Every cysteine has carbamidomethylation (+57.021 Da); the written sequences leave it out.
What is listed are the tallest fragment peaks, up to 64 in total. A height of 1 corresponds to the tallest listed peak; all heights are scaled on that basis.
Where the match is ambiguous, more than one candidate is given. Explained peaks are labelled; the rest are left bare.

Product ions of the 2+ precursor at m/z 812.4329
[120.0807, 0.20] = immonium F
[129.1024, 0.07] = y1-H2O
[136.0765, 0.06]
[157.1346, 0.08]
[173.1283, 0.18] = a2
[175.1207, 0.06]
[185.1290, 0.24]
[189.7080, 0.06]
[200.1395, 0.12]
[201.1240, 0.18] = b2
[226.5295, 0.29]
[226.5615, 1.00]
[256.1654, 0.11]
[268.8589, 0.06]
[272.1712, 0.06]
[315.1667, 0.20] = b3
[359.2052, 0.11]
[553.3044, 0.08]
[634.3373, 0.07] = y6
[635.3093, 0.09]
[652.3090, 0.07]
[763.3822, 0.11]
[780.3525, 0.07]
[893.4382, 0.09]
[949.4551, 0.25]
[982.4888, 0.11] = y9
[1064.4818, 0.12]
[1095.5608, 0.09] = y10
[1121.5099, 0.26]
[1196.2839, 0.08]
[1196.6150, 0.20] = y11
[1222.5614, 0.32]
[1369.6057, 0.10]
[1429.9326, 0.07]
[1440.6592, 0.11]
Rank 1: SINITINSFGTELSK
Confidence: 90%
Lower-ranked matches: none
Modified residues: none
Molecular formula: C71H118N18O25
Precursor error: -0.2 ppm
Bond coverage: 6 of 14
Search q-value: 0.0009
Observed mass: 1622.851 Da
Probably mixed in: IAAFTGDWQFESPR, 2+, precursor 812.89. Ions: 175.1207 = y1, 185.1290 = b2, 256.1654 = b3, 272.1712 = y2, 359.2052 = y3, 949.4551 = y7, 1064.4818 = y8, 1440.6592 = y12

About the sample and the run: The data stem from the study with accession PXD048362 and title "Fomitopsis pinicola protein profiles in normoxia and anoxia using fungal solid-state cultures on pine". Biological source: Fomitopsis pinicola. Digestion of the proteins employed trypsin. These spectra were measured on Orbitrap Exploris 480.